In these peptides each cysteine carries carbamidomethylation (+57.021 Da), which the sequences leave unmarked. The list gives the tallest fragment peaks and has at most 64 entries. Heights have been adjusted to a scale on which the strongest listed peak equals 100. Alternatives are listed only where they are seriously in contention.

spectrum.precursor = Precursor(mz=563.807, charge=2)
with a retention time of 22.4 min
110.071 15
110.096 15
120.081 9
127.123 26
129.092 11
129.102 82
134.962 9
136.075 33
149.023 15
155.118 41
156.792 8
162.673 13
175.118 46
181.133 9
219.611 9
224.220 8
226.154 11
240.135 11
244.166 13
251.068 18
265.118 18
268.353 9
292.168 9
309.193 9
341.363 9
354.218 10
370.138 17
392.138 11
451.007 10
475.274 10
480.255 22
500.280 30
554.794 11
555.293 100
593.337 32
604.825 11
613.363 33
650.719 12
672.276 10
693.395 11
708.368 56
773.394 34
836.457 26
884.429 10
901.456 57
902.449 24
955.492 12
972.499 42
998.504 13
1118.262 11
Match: (+26)-KAQCPIVER
Reliability: favoured
Measured neutral mass: 1125.599 Da
Matched peaks:
m/z 555.293: precursor-NH3++
m/z 901.456: y7
m/z 175.118: y1
m/z 972.499: y8
m/z 155.118: b1
m/z 773.394: y6
m/z 613.363: y5
m/z 127.123: a1
m/z 226.154: b2
m/z 554.794: precursor-H2O++
m/z 884.429: y7-NH3
m/z 354.218: b3

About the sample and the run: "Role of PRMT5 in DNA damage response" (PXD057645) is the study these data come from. This sample is of Homo sapiens origin. The protein sample was treated with trypsin for digestion. Fragmentation was carried out by HCD, with Orbitrap Exploris 240 as the instrument.